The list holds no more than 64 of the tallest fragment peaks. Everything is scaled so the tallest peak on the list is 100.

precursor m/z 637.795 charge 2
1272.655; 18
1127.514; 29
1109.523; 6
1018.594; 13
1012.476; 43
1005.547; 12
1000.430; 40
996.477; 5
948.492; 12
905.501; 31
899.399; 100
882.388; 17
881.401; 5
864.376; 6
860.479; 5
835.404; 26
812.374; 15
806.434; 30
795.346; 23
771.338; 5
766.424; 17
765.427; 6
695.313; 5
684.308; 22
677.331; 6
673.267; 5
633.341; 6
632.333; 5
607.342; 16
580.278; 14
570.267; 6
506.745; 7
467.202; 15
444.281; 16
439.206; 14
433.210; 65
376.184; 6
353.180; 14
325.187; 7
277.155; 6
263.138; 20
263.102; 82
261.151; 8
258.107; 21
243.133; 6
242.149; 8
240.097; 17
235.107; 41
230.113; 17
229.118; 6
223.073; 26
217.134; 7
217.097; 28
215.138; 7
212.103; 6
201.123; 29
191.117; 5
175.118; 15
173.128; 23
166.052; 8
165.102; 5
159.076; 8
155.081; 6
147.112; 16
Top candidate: FDLSQNHPLGM[+15.9949]
Match confidence: 99%
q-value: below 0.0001
From protein: Fatty acid synthase (FASN, P49327)
Taxon: Homo sapiens
Order not shown by the fragments: P8-L9
Labelled peaks: y2-CH4SO at 159.076, y1 at 166.052, int LS-CO at 173.128, int LS at 201.123, y2 at 223.073, int DL at 229.118, a2 at 235.107, b2 at 263.102, b3 at 376.184, y4 at 433.210, y9^2 at 506.745, y5 at 570.267, y6 at 684.308, y7-NH3 at 795.346, y7 at 812.374, y8-CH4SO at 835.404, y8-H2O at 881.401, y8 at 899.399, y9 at 1012.476, b10 at 1109.523, y10 at 1127.514

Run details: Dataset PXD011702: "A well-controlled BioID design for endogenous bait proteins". The specimen is from Homo sapiens. Sample conditions: strain: HCT116; material: cells; treatment: doxorubicin and biotin; dose: doxorubicin 1 µM; biotin 50 µM; time: 24 h; medium: McCoy's 5A with dialyzed FBS; extract: streptavidin enrichment of biotinylated proteins. For digestion, trypsin was used. Recorded on Q Exactive. Note that fragments of known charge are reported as if singly charged.